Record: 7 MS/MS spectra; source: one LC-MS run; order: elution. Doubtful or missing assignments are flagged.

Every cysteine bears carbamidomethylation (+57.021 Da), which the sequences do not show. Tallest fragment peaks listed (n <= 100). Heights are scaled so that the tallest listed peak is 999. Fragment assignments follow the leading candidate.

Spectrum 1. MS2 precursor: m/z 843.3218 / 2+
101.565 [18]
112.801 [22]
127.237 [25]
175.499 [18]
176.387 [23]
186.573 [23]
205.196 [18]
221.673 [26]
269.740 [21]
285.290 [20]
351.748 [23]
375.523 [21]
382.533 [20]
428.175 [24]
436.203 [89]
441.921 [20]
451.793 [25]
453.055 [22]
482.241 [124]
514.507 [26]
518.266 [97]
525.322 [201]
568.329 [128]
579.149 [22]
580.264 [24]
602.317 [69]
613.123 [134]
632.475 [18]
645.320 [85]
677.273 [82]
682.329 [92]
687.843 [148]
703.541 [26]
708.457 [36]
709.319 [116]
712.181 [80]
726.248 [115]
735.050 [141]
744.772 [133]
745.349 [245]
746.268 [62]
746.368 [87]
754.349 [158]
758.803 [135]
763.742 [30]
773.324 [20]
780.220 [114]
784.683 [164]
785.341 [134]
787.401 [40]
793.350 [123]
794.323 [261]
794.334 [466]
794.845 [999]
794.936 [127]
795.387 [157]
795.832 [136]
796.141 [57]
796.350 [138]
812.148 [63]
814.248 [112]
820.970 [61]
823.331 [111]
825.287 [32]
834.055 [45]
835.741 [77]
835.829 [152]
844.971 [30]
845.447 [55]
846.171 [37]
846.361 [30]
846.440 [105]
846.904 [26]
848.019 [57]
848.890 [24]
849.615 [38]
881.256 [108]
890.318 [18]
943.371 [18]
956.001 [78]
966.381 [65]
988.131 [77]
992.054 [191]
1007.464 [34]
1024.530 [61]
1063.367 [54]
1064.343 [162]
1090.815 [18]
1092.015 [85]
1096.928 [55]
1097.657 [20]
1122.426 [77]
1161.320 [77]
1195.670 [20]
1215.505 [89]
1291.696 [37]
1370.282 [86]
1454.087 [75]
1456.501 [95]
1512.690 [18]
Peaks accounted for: -
Candidate sequences: not identified

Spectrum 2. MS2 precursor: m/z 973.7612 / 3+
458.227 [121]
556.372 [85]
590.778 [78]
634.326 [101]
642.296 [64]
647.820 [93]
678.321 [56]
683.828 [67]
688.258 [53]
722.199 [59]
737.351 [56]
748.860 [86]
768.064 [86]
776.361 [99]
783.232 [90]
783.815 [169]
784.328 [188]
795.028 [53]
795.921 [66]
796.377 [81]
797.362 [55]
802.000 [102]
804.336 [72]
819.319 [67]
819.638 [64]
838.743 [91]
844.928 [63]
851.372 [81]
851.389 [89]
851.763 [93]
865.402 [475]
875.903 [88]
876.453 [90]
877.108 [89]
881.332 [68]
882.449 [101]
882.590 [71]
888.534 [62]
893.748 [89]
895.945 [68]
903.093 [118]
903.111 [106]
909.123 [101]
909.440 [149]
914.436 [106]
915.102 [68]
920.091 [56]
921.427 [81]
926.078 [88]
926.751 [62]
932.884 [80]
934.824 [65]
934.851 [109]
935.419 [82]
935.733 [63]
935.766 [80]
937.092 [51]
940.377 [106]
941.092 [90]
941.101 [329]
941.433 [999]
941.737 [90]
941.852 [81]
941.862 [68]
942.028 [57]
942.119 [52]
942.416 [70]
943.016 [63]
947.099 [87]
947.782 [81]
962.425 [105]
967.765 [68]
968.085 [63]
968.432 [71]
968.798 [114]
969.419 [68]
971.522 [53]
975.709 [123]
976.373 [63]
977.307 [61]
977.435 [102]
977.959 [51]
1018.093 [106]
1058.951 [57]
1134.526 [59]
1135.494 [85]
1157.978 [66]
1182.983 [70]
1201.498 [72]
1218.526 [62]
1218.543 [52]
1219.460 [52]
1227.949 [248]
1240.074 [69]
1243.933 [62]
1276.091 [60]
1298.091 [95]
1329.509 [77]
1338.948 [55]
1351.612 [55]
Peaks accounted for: -
Candidate sequences: unknown

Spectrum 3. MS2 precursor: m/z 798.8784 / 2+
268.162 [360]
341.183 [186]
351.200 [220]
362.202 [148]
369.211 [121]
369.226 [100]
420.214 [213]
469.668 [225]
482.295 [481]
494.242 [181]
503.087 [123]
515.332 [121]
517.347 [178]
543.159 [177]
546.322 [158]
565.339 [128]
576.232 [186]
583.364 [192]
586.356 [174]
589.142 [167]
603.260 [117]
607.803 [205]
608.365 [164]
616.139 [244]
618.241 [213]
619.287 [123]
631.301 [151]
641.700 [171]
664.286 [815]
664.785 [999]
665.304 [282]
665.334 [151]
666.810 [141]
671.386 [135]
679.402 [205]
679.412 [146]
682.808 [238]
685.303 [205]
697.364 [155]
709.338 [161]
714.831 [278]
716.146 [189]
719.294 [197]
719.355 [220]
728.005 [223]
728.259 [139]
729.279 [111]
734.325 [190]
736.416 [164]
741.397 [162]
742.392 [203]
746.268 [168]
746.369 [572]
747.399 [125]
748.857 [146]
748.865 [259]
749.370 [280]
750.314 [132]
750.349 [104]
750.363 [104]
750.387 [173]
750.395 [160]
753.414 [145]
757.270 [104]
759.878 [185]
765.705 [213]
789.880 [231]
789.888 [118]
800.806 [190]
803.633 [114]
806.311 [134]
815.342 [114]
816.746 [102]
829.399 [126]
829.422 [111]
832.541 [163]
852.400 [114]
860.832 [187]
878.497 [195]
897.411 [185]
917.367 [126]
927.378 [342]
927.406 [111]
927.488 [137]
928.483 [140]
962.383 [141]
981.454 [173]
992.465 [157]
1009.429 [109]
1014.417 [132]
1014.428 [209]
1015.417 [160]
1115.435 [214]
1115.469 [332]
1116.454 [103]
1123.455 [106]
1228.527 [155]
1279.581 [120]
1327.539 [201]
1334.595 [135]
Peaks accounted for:
b3	268.162
b4-H2O	351.200
b4	369.211
y4	420.214
b5	482.295
b6-H2O	565.339
y6-H2O	631.301
y12++	665.304
y13++	714.831
y7	746.369
y14++	750.349
b8-H3PO4	753.414
precursor-H2O++	789.880
y8-H3PO4	829.399
y8	927.378
y9	1014.417
y9 13C	1015.417
y10	1115.469
y11	1228.527
Candidate sequences:
1. PAVTLTST(ph)PTQGESK (prob. 75%)
2. PAVTLTSTPT(ph)QGESK (prob. 10%)
3. PAVTLTSTPTQGES(ph)K (prob. 5%)
Protein's organism: Homo sapiens

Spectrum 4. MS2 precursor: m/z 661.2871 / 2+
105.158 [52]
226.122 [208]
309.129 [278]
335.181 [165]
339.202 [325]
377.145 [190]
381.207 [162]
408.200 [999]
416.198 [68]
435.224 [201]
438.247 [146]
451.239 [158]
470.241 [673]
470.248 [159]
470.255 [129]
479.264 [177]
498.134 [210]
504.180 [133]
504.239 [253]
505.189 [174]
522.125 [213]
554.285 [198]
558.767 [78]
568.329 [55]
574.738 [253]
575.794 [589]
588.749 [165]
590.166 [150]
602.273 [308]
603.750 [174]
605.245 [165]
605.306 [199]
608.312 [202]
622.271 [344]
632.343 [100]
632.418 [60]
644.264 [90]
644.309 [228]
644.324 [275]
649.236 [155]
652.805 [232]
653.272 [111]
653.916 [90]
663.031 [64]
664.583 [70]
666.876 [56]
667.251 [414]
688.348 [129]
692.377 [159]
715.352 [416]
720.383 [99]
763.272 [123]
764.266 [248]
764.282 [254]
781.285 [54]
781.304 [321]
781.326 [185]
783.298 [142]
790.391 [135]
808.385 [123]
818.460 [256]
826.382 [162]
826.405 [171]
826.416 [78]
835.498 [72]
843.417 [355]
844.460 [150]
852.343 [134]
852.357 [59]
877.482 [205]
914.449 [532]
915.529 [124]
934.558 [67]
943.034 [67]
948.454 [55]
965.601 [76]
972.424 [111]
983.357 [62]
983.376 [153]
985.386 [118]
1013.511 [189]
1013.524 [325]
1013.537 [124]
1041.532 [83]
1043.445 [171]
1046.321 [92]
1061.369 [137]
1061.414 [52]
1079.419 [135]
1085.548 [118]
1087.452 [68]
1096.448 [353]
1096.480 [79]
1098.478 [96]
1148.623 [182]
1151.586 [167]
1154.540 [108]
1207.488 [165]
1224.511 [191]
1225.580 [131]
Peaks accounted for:
b2	226.122
b3	339.202
b4	470.241
y3	504.180
y4-H2O	649.236
y4	667.251
y5-NH3	764.266
y5	781.285
y6	852.343
y7	983.376
b8	1061.414
y8-NH3	1079.419
y8	1096.448
y9-NH3	1207.488
y9	1224.511
Candidate sequences:
1. PQLMANYY(ph)NK (prob. 95%)
PTMs: phosphorylation on Y8
Monoisotopic mass: 1320.5574 Da
Backbone bonds with an ion: 8 of 9
Protein's organism: Homo sapiens

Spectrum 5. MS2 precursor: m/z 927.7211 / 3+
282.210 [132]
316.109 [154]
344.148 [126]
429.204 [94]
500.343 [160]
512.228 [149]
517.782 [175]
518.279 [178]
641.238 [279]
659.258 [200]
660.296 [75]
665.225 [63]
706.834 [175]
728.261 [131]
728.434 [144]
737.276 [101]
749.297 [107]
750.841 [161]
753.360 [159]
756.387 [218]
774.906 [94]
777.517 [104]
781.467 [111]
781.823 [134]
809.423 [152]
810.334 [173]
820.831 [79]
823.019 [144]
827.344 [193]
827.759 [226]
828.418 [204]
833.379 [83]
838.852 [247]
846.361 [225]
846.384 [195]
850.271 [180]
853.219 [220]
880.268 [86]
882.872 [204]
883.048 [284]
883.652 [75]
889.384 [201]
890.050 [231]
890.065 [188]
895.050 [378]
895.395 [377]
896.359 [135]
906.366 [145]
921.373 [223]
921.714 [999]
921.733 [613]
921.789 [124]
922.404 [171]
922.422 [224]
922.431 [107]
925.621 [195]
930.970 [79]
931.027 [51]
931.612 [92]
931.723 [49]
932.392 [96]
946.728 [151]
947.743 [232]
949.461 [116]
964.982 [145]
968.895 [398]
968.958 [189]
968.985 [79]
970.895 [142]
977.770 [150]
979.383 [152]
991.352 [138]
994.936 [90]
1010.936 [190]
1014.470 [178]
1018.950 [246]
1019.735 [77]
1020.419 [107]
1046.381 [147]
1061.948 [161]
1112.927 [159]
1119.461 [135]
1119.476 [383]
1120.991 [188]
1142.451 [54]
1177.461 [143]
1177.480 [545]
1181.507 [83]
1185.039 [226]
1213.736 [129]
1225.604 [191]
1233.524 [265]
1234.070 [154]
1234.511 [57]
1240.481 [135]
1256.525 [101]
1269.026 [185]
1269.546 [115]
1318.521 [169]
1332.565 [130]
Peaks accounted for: -
Candidate sequences: unidentified

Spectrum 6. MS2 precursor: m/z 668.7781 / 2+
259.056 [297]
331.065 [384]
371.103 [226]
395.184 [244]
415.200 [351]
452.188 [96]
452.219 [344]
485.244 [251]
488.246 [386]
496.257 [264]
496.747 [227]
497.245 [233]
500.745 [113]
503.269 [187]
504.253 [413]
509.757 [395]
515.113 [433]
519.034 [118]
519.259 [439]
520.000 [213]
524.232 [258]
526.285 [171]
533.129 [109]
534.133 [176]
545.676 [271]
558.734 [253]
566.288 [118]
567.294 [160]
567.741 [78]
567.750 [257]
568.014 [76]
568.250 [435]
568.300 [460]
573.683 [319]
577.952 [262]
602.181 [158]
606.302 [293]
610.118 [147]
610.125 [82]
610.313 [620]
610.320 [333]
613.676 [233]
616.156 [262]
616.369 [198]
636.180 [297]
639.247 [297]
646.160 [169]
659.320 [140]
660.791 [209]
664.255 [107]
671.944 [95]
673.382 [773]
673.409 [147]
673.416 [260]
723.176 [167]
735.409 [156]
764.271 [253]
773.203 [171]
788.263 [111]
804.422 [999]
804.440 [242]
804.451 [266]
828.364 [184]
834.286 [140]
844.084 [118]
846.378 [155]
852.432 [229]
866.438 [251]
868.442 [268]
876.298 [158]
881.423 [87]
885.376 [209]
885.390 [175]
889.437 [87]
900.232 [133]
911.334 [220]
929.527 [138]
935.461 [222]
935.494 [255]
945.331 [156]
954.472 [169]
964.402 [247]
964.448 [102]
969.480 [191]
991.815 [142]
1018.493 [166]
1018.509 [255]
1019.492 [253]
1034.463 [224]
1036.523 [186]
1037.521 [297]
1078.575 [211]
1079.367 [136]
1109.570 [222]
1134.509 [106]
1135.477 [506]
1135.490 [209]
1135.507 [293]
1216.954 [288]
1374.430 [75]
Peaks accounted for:
b4-H2O	515.113
y8++	524.232
b4	533.129
y9-H2O++	558.734
y9++	567.750
y5	616.369
b5-H2O	646.160
y6	673.382
y7	804.422
b7	834.286
y9	1134.509
Candidate sequences:
1. SDSY(ph)MGLDQIK (prob. 98%)
PTMs: phosphorylation on Y4
Monoisotopic mass: 1335.5418 Da
Backbone bonds with an ion: 6 of 10
Protein's organism: Homo sapiens

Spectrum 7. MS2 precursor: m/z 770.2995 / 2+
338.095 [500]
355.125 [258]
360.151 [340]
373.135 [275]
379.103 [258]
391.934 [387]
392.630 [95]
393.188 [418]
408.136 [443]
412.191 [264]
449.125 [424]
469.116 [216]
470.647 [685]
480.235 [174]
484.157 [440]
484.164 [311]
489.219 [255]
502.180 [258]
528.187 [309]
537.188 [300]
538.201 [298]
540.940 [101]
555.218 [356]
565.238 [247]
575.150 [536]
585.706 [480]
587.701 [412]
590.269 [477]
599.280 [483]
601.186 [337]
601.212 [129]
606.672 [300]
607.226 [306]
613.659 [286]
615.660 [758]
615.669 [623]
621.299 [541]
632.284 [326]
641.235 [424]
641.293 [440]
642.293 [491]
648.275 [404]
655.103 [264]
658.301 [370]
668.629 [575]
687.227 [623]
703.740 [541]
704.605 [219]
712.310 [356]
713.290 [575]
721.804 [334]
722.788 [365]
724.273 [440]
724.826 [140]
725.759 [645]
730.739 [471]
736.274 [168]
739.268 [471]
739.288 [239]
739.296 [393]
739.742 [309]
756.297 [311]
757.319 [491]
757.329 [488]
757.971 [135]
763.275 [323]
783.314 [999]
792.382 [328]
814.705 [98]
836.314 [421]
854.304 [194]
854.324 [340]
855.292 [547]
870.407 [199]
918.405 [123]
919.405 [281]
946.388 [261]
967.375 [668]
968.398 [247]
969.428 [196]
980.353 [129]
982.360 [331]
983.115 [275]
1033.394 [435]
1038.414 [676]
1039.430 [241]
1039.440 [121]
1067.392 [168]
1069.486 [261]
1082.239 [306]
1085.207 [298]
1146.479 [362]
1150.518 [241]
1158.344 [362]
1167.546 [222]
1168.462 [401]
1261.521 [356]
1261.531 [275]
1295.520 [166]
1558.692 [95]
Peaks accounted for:
b3-H2O	355.125
b3	373.135
b4-H2O	484.164
b4	502.180
y10-H3PO4++	599.280
y5-H3PO4	641.293
y10++	648.275
y5	739.268
b7-H2O	783.314
y6	854.304
b8-H2O	946.388
y7	967.375
y8	1038.414
y9-H3PO4	1069.486
y10	1295.520
Candidate sequences:
1. EDQEALDYFS(ph)DK (prob. 85%)
PTMs: phosphorylation on S10
Monoisotopic mass: 1538.5814 Da
Backbone bonds with an ion: 6 of 11
Protein's organism: Homo sapiens

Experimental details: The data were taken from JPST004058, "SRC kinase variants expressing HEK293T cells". The sample material stems from Homo sapiens. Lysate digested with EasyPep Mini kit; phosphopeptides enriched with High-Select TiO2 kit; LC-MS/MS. The sample: strain: HEK293T; material: cell lysate; extract: TiO2 phosphopeptide enrichment. Cleavage enzyme: trypsin.